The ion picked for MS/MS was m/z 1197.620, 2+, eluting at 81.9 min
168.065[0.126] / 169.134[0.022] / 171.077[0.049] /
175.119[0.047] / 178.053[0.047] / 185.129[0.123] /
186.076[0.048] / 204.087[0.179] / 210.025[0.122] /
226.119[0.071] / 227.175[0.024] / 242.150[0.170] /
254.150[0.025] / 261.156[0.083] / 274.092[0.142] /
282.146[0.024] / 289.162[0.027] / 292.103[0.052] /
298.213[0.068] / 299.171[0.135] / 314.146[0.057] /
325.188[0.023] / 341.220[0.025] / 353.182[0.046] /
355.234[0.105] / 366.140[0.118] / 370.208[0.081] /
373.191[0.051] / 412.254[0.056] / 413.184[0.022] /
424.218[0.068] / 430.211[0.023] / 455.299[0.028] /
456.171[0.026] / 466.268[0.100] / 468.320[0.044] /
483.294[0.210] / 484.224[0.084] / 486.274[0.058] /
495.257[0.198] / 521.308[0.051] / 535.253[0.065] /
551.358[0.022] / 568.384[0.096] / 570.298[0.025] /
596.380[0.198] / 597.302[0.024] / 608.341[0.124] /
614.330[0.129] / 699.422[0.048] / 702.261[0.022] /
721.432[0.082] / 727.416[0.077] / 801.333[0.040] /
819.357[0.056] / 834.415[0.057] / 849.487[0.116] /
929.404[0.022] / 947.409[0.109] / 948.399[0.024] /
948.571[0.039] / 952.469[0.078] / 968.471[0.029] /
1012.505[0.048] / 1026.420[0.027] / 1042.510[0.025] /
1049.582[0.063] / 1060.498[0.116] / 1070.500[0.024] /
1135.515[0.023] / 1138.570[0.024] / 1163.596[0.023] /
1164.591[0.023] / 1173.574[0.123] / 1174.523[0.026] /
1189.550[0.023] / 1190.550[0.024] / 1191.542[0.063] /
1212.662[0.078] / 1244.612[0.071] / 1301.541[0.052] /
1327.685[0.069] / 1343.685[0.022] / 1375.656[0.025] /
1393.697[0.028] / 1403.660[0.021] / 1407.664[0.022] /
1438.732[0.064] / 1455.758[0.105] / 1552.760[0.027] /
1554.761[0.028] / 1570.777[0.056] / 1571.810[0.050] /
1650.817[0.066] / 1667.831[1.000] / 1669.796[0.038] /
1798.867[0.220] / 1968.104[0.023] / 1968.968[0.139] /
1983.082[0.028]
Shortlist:
- AIIQGLMPDQN(+0.98)YTVQIIAYNK | very strong, 98%
Mods: deamidation on N11 | Elemental formula: C108H172N26O33S | Theoretical neutral mass: 2393.2301 Da | Taxon: Homo sapiens | Precursor neutral mass: 2393.225 Da
Peak identities:
- 261.156: y2
- 424.218: y3
- 495.257: y4
- 608.341: y5
- 721.432: y6
- 849.487: y7
- 1212.662: y10
- 1327.685: y11
- 1455.758: y12
- 1570.777: y13
- 1667.831: y14
- 834.415: y14++
- 1798.867: y15
- 1968.968: y17
- 185.129: b2
- 298.213: b3
- 483.294: b5
- 596.380: b6
- 727.416: b7
- 1438.732: y12-NH3
- 1552.760: y13-H2O
- 1650.817: y14-NH3
- 466.268: b5-NH3
- 1164.591: b11-H2O
- 455.299: a5
- 568.384: a6
- 699.422: a7
- 227.175: internal II
- 242.150: internal IQ
- 299.171: internal IQG
- 341.220: internal VQI
- 355.234: internal IIQ
- 412.254: internal IIQG
- 430.211: internal QGLM
- 456.171: internal PDQN(+0.98)

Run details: The analysed material came from Homo sapiens. The sample: material: lung tissue; clinical group: lung adenocarcinoma tumor; method: nanoLC-MS/MS, Q Exactive Plus, data-dependent, label-free. Peptides were generated by digestion with trypsin. Dissociation method: HCD.